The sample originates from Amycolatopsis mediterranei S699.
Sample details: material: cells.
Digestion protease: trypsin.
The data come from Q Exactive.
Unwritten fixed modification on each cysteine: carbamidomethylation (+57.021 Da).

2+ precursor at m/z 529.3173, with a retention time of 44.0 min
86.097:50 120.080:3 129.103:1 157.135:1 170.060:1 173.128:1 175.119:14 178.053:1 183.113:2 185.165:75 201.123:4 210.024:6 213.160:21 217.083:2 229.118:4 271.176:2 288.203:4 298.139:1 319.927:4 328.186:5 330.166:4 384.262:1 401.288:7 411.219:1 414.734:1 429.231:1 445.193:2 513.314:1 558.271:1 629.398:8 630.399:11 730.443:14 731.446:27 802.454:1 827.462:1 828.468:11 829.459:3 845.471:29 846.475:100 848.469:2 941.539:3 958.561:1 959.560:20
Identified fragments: {"y1 +R": 175.119, "y2 +L": 288.203, "y3 +L": 401.288, "y5 +VE": 629.398, "y6 +T": 730.443, "y7 +D": 845.471, "y8 +L": 958.561, "b2 +VL": 213.160, "b3 +D": 328.186, "b4 +T": 429.231, "y2-NH3": 271.176, "y3-NH3": 384.262, "y7-H2O": 827.462, "y8-NH3": 941.539, "b4-H2O": 411.219, "a2": 185.165, "internal TV-CO": 173.128, "internal TV-H2O": 183.113, "internal TV": 201.123, "internal DT": 217.083, "internal LD": 229.118, "internal LDT": 330.166, "internal DTVE": 445.193, "Imm-L/I": 86.097}
Best candidate: VLDTVELLR
Certainty: firm
Formula: C47H84N12O15
Theoretical neutral mass: 1056.6179 Da
Intensity explained: 57%
Cleavages seen: 7 of 8
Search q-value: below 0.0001
Organism: Amycolatopsis mediterranei
Residues whose order the peaks leave open: V5-E6